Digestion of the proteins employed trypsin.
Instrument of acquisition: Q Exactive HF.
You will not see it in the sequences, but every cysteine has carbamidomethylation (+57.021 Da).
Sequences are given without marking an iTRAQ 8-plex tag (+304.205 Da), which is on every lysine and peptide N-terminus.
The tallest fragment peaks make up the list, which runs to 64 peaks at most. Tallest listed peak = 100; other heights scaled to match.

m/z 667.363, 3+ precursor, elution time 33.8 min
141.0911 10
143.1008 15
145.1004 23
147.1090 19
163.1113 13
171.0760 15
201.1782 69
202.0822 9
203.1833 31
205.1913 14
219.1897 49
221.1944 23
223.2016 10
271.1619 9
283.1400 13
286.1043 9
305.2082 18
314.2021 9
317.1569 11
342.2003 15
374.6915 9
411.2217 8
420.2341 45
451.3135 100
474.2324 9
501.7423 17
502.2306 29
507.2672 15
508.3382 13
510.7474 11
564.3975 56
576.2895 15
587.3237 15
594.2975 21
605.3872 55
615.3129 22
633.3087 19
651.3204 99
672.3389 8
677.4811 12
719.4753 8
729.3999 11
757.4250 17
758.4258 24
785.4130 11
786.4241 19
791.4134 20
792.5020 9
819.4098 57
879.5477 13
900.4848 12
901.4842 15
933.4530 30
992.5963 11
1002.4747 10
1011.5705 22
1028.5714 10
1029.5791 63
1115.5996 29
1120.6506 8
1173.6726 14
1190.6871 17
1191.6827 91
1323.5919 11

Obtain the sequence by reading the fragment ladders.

Charge 3+ and m/z 667.363 put the neutral mass of the precursor at 1999.067 Da.

Beginning at water plus a proton (19.018), read the y ions from the C-terminus:
y1 451.3135: +432.2957 = K(+304.21)
y2 564.3975: +113.0840 = L/I
y3 677.4811: +113.0836 = L/I
y4 792.5020: +115.0209 = D
y5 879.5477: +87.0457 = S
Between the last y ion and the whole peptide (MH+): 1120.53 = unidentified residues

Stepping through the b ions from the N-terminus, beginning from a proton (1.007):
b1 420.2341: +419.2268 = D with the terminal +304.21
b2 507.2672: +87.0331 = S
b3 594.2975: +87.0303 = S
b4 651.3204: +57.0229 = G
b6 819.4098: +168.0894 = a gap, perhaps A + P
b7 933.4530: +114.0432 = N
b(n) 1323.5919: +390.1389 = unidentified residues
Going from the last b ion to the whole peptide (MH+ minus water): 658.47 = unidentified residues

From b 933.4530, y 879.5477 and the neutral mass: 188.08 = a gap, perhaps G + M, or S + T

Partial sequence: DSSG<gap 168.0894>N<gap 188.08>SDLLK. Leu and Ile weigh the same, so both are written L.

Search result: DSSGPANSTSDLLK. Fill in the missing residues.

PA weighs 168.090, for the gap of 168.0894.
ST weighs 188.080, for the gap of 188.08.
The whole peptide comes to 1999.068 Da, against 1999.067 measured.

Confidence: 99%
Ions assigned: 283.1400 is PAN internal, 305.2082 is cleaved tag, 342.2003 is DLL internal, 420.2341 is b1, 451.3135 is y1, 507.2672 is b2, 564.3975 is y2, 576.2895 is b3-18, 594.2975 is b3, 633.3087 is b4-18, 651.3204 is b4, 677.4811 is y3, 791.4134 is a6, 792.5020 is y4, 819.4098 is b6, 879.5477 is y5, 933.4530 is b7, 1002.4747 is b8-18, 1323.5919 is b11